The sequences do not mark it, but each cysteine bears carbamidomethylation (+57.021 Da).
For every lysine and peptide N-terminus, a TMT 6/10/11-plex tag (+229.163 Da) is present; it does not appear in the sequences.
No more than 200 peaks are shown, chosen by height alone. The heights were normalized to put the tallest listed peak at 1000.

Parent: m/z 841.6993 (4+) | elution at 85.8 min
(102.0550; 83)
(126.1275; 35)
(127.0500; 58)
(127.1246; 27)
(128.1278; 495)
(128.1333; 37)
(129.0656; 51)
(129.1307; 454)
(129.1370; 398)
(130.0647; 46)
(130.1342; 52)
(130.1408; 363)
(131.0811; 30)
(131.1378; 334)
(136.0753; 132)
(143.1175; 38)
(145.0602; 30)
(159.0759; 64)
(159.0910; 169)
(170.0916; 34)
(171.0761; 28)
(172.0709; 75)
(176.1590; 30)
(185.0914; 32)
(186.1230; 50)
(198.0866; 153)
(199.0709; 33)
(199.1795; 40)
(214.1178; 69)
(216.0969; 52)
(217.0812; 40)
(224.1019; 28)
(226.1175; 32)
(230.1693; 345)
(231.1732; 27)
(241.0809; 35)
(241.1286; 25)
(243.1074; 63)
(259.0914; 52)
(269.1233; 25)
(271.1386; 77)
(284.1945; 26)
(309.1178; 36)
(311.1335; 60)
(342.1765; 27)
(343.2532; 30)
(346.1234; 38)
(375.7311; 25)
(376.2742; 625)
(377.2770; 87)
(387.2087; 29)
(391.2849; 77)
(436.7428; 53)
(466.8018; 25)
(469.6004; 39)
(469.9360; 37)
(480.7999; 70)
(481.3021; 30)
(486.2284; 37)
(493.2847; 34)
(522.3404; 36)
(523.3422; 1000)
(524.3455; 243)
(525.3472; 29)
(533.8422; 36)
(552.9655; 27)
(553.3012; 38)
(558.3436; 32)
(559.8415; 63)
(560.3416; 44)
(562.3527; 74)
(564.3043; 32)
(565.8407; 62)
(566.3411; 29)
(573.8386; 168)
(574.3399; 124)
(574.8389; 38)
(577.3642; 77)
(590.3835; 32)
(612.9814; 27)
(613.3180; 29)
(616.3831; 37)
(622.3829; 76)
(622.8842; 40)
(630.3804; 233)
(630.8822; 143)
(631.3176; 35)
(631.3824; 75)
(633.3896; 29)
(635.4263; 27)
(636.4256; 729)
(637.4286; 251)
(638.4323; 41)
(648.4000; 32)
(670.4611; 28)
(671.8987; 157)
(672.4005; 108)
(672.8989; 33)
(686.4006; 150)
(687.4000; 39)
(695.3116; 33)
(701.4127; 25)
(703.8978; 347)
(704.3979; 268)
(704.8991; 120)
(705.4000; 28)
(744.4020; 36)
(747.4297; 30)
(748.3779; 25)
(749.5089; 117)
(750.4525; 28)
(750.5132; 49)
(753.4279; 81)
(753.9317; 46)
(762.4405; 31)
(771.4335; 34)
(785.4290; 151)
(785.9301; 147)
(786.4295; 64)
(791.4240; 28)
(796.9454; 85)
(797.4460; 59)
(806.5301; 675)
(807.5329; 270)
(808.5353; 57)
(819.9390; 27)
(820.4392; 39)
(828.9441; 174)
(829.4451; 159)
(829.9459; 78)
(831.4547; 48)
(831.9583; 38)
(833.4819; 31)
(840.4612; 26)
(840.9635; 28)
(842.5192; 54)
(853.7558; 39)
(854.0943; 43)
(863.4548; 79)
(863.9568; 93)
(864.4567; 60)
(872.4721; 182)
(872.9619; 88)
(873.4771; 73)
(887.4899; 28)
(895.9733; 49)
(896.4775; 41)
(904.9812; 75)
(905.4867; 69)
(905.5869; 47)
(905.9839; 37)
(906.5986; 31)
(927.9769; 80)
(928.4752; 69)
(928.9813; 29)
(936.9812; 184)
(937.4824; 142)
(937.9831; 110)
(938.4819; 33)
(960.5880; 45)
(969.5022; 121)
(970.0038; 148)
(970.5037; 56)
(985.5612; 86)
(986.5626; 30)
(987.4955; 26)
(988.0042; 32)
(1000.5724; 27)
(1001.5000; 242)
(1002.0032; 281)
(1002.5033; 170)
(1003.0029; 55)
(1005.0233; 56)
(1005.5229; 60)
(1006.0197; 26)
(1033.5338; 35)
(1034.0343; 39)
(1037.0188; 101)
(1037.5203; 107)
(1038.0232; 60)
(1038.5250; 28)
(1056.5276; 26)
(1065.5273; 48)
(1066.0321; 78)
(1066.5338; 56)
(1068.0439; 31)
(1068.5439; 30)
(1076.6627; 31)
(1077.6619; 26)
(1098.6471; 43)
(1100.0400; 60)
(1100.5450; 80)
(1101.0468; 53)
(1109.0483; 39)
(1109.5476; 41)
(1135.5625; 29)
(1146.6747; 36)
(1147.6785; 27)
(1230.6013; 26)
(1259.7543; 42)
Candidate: M[Dioxidation]KPLWIM[Oxidation]YSSEEAGSAGNVGIIFK
Probability: 85%
Calculated mass: 3362.7863 Da; Precursor mass error: -5.4 ppm; Precursor neutral mass: 3362.768 Da; Residues whose order the peaks leave open: M1-K2, P3-L4, S10-E11, G17-V19
Marked peaks:
102.0550 immonium E
126.1275 reporter ion
127.0500 int GS-H2O
127.1246 reporter ion
128.1278 reporter ion
128.1333 reporter ion
129.0656 int AG
129.1307 reporter ion
129.1370 reporter ion
130.1342 reporter ion
130.1408 reporter ion
131.0811 int SA-CO
131.1378 reporter ion
136.0753 immonium Y
145.0602 int GS
159.0759 int SA
159.0910 immonium W
172.0709 int GN
186.1230 int NV-CO
198.0866 int AGS-H2O
199.0709 int SE-H2O
214.1178 int NV
216.0969 int AGS
217.0812 int SE
230.1693 whole tag
231.1732 whole tag 13C
241.0809 int EE-H2O
243.1074 int AGN
259.0914 int EE
271.1386 int GNV
284.1945 int GII
342.1765 int AGNV
346.1234 int SEE
375.7311 b2++
376.2742 y1
377.2770 y1 13C
480.7999 b4++
481.3021 b4++ 13C
523.3422 y2
524.3455 y2 13C
525.3472 y2 13C2
565.8407 y9-NH3++
566.3411 y9-NH3++ 13C
573.8386 b5++
574.3399 b5++ 13C
574.8389 b5++ 13C2
630.3804 b6++
630.8822 b6++ 13C
631.3824 b6++ 13C2
636.4256 y3
637.4286 y3 13C
638.4323 y3 13C2
703.8978 b7++
704.3979 b7++ 13C
704.8991 b7++ 13C2
705.4000 b7++ 13C3
749.5089 y4
750.4525 b2
750.5132 y4 13C
785.4290 b8++
785.9301 b8++ 13C
786.4295 b8++ 13C2
806.5301 y5
807.5329 y5 13C
808.5353 y5 13C2
819.9390 b9-H2O++
820.4392 b9-NH3++
828.9441 b9++
829.4451 b9++ 13C
829.9459 b9++ 13C2
863.4548 b10-H2O++
863.9568 b10-H2O++ 13C
864.4567 b10-H2O++ 13C2
927.9769 b11-H2O++
928.4752 b11-H2O++ 13C
928.9813 b11-H2O++ 13C2
936.9812 b11++
937.4824 b11++ 13C
937.9831 b11++ 13C2
938.4819 b11++ 13C3
960.5880 b4
1001.5000 b12++
1002.0032 b12++ 13C
1002.5033 b12++ 13C2
1003.0029 b12++ 13C3
1037.0188 b13++
1037.5203 b13++ 13C
1038.0232 b13++ 13C2
1038.5250 b13++ 13C3
1056.5276 b14-H2O++
1065.5273 b14++
1066.0321 b14++ 13C
1066.5338 b14++ 13C2
1076.6627 y8
1077.6619 y8 13C
1100.0400 b15-H2O++
1100.5450 b15-H2O++ 13C
1101.0468 b15-H2O++ 13C2
1109.0483 b15++
1109.5476 b15++ 13C
1135.5625 b16-H2O++
1146.6747 b5
1147.6785 b5 13C
1259.7543 b6

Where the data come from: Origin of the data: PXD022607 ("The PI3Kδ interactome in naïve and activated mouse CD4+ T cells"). Source organism: Mus musculus. Experimental condition: material: CD4+ T cell blasts; extract: streptavidin affinity purification; mixed: p110δ-AviTag vs control pull-down, unstimulated vs TCR-stimulated. The digesting enzyme was trypsin. Acquisition details: instrument Q Exactive Plus, fragmentation HCD.